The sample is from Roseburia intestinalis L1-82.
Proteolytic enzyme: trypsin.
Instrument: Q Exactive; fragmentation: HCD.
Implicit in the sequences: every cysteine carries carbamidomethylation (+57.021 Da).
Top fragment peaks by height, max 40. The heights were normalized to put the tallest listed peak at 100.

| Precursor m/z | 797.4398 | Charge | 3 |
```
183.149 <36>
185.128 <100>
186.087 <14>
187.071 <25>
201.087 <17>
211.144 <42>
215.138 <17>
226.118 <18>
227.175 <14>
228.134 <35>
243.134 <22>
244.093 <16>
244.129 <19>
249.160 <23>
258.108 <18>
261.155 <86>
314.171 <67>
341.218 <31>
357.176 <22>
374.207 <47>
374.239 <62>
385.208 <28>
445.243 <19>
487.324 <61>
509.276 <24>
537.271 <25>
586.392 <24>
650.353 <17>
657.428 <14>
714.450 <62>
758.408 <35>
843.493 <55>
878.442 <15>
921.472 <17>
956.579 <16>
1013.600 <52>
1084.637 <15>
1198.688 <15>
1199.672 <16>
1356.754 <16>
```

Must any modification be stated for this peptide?
No.

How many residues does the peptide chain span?
Number of residues: 23.

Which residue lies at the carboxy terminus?
The residue is lysine (K).

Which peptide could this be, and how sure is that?
ALEAPLYYISANAGLEGAVIINK (99%)

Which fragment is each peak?
b2 (185.128); y2 (261.155); b3 (314.171); y7 (714.450); y3 (374.239); y4 (487.324); y8 (843.493); y10 (1013.600); internal-PLY (374.207); internal-PL (211.144); internal-PL-CO (183.149); internal-IN (228.134); b7 (758.408); internal-IIN (341.218); b4 (385.208); internal-EG (187.071); internal-PLYY (537.271); y5 (586.392); internal-GLEG (357.176); internal-LE (243.134); y2-NH3 (244.129); internal-APLY (445.243); internal-EGA (258.108); b8 (921.472); internal-EA (201.087); internal-LE-CO (215.138); internal-PLYYI (650.353); y9 (956.579); y14 (1356.754); y12 (1198.688); y11 (1084.637); y6 (657.428); internal-II (227.175); internal-AN (186.087)

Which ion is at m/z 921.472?
m/z 921.472 is due to b8, that is, the first 8 residues (ALEAPLYY), charge 1+.